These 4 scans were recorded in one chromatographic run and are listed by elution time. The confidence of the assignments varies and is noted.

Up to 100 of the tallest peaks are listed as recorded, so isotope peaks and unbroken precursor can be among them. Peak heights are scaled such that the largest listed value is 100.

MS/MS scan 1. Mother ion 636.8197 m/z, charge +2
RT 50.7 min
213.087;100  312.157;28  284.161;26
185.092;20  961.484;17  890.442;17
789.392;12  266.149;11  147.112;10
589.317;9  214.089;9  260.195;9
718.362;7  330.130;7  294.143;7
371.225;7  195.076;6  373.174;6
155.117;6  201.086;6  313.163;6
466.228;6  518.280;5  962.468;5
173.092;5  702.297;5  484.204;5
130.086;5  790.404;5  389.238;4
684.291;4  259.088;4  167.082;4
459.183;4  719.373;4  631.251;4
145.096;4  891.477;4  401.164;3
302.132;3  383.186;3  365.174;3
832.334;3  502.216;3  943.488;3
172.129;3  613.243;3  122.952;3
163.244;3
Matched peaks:
130.086,y1-NH3
145.096,internal AT-CO
147.112,y1
173.092,internal AT
185.092,a2
195.076,b2-H2O
201.086,internal AE
213.087,b2
214.089,b2 M+1
260.195,y2
284.161,a3
294.143,b3-H2O
302.132,internal TAE
312.157,b3
313.163,b3 M+1
330.130,internal EAE
365.174,b4-H2O
371.225,y3-H2O
383.186,b4
389.238,y3
401.164,internal AEAE
466.228,b5-H2O
518.280,y4
589.317,y5
718.362,y6
789.392,y7
890.442,y8
943.488,y9-H2O
961.484,y9
Potential peptides:
1. (+26)-EGVATAEAEEIK [85%]
Modified residues: an acetaldehyde adduct on the N-terminus
Calculated mass: 1271.6245 Da
Intensity explained: 80%

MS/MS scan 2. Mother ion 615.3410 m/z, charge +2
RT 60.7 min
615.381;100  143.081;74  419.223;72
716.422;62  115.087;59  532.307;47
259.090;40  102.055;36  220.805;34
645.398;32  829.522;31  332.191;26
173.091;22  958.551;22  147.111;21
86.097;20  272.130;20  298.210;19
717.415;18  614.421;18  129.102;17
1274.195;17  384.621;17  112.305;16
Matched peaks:
86.097,immonium L/I
102.055,immonium E
115.087,a2
129.102,y1-H2O
143.081,b2
147.111,y1
259.090,internal EE
298.210,internal LAL
332.191,y3
419.223,y4
532.307,y5
645.398,y6
716.422,y7
829.522,y8
958.551,y9
Potential peptides:
1. AAEELALISGQK [99%]
Modified residues: none
Calculated mass: 1228.6663 Da
Intensity explained: 69%

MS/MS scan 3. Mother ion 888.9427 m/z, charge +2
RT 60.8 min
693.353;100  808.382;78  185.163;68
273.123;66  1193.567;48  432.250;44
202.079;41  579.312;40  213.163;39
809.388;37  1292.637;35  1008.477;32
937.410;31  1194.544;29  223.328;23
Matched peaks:
185.163,a2
213.163,b2
273.123,internal NSA
432.250,y4
579.312,y5
693.353,y6
808.382,y7
809.388,y7 M+1
937.410,y8
1008.477,y9
1193.567,y11
1292.637,y12
Potential peptides:
1. VLNSAVANAEN(deam)NFGLDK [55%]
2. VLNSAVANAENN(deam)FGLDK [40%]
Positional isomers that this scan does not fully resolve.

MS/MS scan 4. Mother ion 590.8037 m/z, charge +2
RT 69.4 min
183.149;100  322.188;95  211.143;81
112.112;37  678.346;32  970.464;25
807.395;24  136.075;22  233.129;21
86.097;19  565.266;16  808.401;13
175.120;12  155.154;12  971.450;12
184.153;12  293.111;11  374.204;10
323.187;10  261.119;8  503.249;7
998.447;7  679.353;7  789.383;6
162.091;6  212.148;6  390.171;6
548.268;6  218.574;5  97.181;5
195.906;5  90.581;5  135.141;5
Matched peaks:
86.097,immonium L/I
112.112,a1
136.075,immonium Y
175.120,y1
183.149,a2
184.153,a2 M+1
211.143,b2
212.148,b2 M+1
293.111,internal YE
322.188,y2
374.204,b3
503.249,b4
565.266,y4
678.346,y5
679.353,y5 M+1
789.383,y6-H2O
807.395,y6
808.401,y6 M+1
970.464,y7
Potential peptides:
1. (+26)-LAYEIQDFR [85%]
Modified residues: an acetaldehyde adduct on the N-terminus
Calculated mass: 1179.5924 Da
Intensity explained: 83%

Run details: The study's record names Streptococcus pneumoniae TIGR4 and Streptococcus pneumoniae D39. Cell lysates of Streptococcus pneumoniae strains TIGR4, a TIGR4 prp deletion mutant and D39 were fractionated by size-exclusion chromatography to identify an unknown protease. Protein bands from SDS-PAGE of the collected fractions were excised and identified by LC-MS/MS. Filtered lysates separated on Superdex 75 SEC; fractions 4-5 concentrated (10 kDa cutoff), run on 12% SDS-PAGE, Coomassie-stained bands excised and trypsin-digested; LC-MS/MS on Q Exactive HF. Sample details: strain: D39; genotype: wild type; material: cell lysate; extract: size-exclusion fractions 4-5, >10 kDa, SDS-PAGE band. Protein cleavage by trypsin. Instrument: Q Exactive HF (fragmentation by HCD).